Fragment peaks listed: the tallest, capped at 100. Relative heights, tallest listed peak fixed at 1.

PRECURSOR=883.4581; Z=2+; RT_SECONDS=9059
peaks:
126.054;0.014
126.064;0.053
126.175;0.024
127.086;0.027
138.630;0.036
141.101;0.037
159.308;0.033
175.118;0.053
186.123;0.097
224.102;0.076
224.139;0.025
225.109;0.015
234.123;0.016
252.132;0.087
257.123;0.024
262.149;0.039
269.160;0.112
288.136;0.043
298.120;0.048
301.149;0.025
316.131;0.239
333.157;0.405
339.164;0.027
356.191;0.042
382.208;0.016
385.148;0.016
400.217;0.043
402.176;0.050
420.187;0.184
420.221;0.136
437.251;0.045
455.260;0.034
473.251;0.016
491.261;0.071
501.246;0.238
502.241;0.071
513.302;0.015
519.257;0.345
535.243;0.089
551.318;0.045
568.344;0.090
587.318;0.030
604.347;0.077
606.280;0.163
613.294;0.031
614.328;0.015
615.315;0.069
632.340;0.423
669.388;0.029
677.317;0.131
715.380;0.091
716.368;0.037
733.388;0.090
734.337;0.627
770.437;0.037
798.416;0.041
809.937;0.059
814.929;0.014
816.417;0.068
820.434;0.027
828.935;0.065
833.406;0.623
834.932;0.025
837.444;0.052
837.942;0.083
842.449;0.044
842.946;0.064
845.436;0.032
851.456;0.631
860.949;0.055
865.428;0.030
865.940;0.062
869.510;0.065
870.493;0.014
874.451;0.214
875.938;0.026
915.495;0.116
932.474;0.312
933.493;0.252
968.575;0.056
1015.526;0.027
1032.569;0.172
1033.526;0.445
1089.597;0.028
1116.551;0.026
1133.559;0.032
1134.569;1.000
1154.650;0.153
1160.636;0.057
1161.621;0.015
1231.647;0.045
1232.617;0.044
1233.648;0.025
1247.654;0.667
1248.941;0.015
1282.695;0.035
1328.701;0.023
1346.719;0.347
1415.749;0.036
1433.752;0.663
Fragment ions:
ion	m/z
y1	175.118
y2	262.149
y4	420.221
y5	535.243
y6	606.280
y7	677.317
y8	734.337
y9	833.406
y10	932.474
y11	1033.526
y12	1134.569
y13	1247.654
y14	1346.719
y15	1433.752
y16++	809.937
b2	333.157
b3	420.187
b4	519.257
b5	632.340
b6	733.388
b8	933.493
b9	1032.569
b10	1089.597
b11	1160.636
y12-H2O	1116.551
y15-H2O	1415.749
b2-CH4SO	269.160
b2-NH3	316.131
b3-CH4SO	356.191
b3-H2O	402.176
b4-CH4SO	455.260
b4-H2O	501.246
b5-CH4SO	568.344
b5-H2O	614.328
b5-NH3	615.315
b6-CH4SO	669.388
b6-H2O	715.380
b6-NH3	716.368
b7-CH4SO	770.437
b7-H2O	816.417
b8-CH4SO	869.510
b8-H2O	915.495
b9-CH4SO	968.575
b13-CH4SO	1282.695
a4	491.261
a5	604.347
prec-CH4SO++	851.456
prec-H2O++	874.451
Ranking: {"M(ox)K(cam)SVITTVVGAADSASR": 0.90}
Mass error: -1.3 ppm | Cleavages seen: 15 of 16 | Neutral mass: 1764.902 Da

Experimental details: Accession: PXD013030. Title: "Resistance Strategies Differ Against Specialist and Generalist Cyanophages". Recorded for this sample: organism: Synechococcus; treatment: cyanophage infection. The peptides come from proteins digested with trypsin. The mass spectrometer used was Q Exactive, with HCD as the fragmentation method.